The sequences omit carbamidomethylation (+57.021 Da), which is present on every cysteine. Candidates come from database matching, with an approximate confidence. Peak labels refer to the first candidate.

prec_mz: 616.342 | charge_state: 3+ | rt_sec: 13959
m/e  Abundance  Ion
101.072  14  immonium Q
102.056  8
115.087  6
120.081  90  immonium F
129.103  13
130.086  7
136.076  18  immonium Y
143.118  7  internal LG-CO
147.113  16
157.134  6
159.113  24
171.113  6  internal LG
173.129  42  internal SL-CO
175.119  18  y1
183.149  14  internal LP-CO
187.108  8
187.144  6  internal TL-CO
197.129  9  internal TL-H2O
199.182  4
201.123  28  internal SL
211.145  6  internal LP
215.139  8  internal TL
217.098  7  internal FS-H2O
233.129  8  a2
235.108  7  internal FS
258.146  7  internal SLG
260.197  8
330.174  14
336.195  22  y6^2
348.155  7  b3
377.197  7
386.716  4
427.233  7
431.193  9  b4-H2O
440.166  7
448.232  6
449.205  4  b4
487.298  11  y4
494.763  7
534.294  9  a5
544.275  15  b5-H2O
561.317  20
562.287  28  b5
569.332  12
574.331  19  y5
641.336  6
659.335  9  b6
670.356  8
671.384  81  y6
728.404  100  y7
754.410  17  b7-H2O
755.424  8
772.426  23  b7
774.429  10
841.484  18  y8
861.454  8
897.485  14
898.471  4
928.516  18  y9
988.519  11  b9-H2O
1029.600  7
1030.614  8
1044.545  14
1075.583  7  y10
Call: PYSTLPIFSLGPSALQR - 99%
Formula: C86H135N21O24
Bonds covered: 12 of 16
Precursor neutral mass: 1846.004 Da
Order taken from the database: P1-S3, A14-Q16

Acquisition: Source species: Homo sapiens. Sample details: material: cell line; strain: IOSE7675. Proteolysis: trypsin. The fragmentation method was HCD.